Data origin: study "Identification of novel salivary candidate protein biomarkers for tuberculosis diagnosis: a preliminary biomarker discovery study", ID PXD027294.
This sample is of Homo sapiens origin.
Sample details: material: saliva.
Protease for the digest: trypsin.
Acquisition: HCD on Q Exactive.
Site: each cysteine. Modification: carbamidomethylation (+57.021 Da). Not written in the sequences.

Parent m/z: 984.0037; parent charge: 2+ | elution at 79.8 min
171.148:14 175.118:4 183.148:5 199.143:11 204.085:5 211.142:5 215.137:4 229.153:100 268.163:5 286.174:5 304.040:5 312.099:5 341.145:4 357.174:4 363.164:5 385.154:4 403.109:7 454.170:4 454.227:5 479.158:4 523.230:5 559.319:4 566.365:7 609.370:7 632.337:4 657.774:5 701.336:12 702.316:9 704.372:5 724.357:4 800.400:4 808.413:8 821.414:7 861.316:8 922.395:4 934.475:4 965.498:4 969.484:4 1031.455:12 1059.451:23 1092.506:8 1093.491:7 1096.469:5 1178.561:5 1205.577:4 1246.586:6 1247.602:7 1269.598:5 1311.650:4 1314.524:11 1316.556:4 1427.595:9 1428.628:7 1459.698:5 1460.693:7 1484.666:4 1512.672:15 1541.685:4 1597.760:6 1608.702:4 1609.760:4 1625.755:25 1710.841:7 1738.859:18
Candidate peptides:
#1 VVSMDENFHPLNELIPL | high, 99%
Chemical formula: C89H139N21O27S | Theoretical neutral mass: 1965.9870 Da | Mass error: +3.0 ppm | Share of listed intensity explained: 45% | Measured neutral mass: 1965.993 Da | Specificity: one end was not made by the enzyme | Order not shown by the fragments: M4-F8, P10-L11, N12-E13, P16-L17
Explained peaks: 229.15 y2, 1625.76 b14, 1059.45 b9, 1512.67 b13, 171.15 a2, 1031.46 a9, 199.14 b2, 1597.76 a14, 211.14 y2-H2O, 1269.60 b11, 454.23 internal-PLNE, 286.17 b3, 268.16 b3-H2O, 922.40 b8, 357.17 internal-LNE